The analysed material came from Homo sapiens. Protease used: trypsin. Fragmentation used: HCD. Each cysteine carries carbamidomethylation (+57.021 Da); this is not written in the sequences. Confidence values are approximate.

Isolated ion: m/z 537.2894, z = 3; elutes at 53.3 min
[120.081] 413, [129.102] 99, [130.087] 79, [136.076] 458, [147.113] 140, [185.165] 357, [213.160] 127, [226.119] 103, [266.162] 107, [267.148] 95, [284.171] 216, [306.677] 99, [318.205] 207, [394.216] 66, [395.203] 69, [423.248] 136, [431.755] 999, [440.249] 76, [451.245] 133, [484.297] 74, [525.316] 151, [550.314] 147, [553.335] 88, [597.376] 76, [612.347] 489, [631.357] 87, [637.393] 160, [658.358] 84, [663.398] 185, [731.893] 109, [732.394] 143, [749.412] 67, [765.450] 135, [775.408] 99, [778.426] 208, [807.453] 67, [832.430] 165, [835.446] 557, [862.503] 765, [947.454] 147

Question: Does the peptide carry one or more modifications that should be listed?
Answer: Reportable modification: yes; deamidation on N6.

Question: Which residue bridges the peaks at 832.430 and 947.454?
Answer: The gap amounts to 115.024; the matching residue is asparagine (N) with deamidation at residue mass 115.027.

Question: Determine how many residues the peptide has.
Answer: 13 residues.

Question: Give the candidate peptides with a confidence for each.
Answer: FFRVLN(deam)GYSLQHK
Confidence in the match: 99%

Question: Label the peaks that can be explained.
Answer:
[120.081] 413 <Imm-F>, [129.102] 99 <y1-18>, [130.087] 79 <y1-17>, [136.076] 458 <Imm-Y>, [147.113] 140 <y1>, [185.165] 357 <internal-VL-28>, [213.160] 127 <internal-VL>, [226.119] 103 <none>, [266.162] 107 <y2-18>, [267.148] 95 <a2>, [284.171] 216 <y2>, [306.677] 99 <y5(2+)>, [318.205] 207 <none>, [394.216] 66 <none>, [395.203] 69 <y3-17>, [423.248] 136 <a3>, [431.755] 999 <none>, [440.249] 76 <none>, [451.245] 133 <b3>, [484.297] 74 <none>, [525.316] 151 <y4>, [550.314] 147 <b4>, [553.335] 88 <none>, [597.376] 76 <none>, [612.347] 489 <y5>, [631.357] 87 <none>, [637.393] 160 <none>, [658.358] 84 <y11(2+)>, [663.398] 185 <b5>, [731.893] 109 <y12(2+)>, [732.394] 143 <y12(2+) 13C>, [749.412] 67 <none>, [765.450] 135 <none>, [775.408] 99 <y6>, [778.426] 208 <b6>, [807.453] 67 <a7>, [832.430] 165 <y7>, [835.446] 557 <b7>, [862.503] 765 <none>, [947.454] 147 <y8>

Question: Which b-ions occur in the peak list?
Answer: b3, b4, b5, b6 and b7.